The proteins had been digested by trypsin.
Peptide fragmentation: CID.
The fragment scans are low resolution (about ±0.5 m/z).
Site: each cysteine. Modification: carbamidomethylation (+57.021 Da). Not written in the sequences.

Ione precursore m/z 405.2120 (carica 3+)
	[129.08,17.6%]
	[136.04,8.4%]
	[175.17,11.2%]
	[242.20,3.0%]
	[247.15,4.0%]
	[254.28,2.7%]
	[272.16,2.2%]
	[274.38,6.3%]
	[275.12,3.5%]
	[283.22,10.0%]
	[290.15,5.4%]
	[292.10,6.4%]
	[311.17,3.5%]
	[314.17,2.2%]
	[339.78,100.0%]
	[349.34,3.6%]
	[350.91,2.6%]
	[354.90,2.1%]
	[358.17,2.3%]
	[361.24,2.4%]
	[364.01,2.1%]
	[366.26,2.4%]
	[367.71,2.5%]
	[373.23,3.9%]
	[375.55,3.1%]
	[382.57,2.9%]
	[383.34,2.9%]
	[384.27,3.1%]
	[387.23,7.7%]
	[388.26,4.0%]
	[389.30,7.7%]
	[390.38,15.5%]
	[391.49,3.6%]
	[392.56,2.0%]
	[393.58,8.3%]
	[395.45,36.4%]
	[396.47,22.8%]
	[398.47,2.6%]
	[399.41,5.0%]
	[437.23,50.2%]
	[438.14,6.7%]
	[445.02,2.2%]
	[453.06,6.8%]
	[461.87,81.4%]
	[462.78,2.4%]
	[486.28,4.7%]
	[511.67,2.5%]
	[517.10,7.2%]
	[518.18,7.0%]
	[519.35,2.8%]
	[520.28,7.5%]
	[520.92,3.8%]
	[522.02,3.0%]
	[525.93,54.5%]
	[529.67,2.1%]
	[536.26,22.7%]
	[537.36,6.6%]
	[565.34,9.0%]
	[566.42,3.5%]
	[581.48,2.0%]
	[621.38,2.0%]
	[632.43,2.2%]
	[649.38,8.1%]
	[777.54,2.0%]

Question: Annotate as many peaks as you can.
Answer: 175.17 y1+ | 290.15 y2+ | 437.23 y3+ | 565.34 y4+ | 283.22 y4++ | 339.78 y5++ | 461.87 y7++ | 525.93 y8++ | 292.10 b2+ | 536.26 b4+ | 649.38 b5+ | 520.28 b8++ | 272.16 y2-H2O+ | 395.45 y6-H2O++ | 136.04 Imm-Y | 438.14 y3+ isotope | 537.36 b4+ isotope | 566.42 y4+ isotope

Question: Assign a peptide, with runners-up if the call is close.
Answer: YKDEIKFDR (very high, 99%)

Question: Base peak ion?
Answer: The peak at m/z 339.78 is the ion y5++, which here means the last 5 residues (IKFDR), charge 2+.

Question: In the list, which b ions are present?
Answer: b2, b4, b5 and b8.